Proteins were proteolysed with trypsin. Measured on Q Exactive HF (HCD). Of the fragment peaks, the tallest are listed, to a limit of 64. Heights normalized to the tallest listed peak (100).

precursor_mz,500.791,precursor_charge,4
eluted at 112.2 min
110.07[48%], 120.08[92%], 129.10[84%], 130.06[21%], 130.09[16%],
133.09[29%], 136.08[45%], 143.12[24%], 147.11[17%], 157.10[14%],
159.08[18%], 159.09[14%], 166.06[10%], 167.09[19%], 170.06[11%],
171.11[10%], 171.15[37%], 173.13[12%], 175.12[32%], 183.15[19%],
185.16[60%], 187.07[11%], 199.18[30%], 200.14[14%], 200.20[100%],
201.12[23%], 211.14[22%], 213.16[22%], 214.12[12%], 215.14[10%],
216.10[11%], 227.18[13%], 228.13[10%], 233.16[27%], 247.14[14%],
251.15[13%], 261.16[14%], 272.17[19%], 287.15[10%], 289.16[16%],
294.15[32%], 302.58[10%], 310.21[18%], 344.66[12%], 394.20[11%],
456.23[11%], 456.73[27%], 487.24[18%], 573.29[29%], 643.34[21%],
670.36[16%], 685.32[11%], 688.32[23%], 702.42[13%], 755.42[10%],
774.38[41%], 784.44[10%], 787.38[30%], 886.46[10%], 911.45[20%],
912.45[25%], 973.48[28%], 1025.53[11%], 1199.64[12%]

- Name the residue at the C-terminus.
  Arginine, R.

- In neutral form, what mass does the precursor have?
  1999.135 Da; that is (m/z − 1.00728) times 4.

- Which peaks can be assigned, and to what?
  y1 +R (175.12), y2 +N (289.16), y4 +HF (573.29), y4++ (287.15), y5 +D (688.32), y5++ (344.66), y6 +V (787.38), y6++ (394.20), y7 +V (886.46), y8 +S (973.48), y8++ (487.24), y10 +LL (1199.64), b1 +[Carbamidomethyl]-V (157.10), b6 (702.42), a1 (129.10), PLV internal (310.21), Imm-H (110.07), Imm-F (120.08)

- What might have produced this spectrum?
  1) [Carbamidomethyl]-VVVHPLVLLSVVDHFNR 0.85
2) something else 0.15

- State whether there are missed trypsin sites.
  Missed sites: 0.

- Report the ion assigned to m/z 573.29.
  mz=573.29; ion=y4; description=the last 4 residues (HFNR), charge 1+

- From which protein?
  26S proteasome non-ATPase regulatory subunit 7 (GEV33_005927, A0A8J6HDL4), residues 11 to 27.

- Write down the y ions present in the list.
  y1, y2, y4, y5, y6, y7, y8 and y10.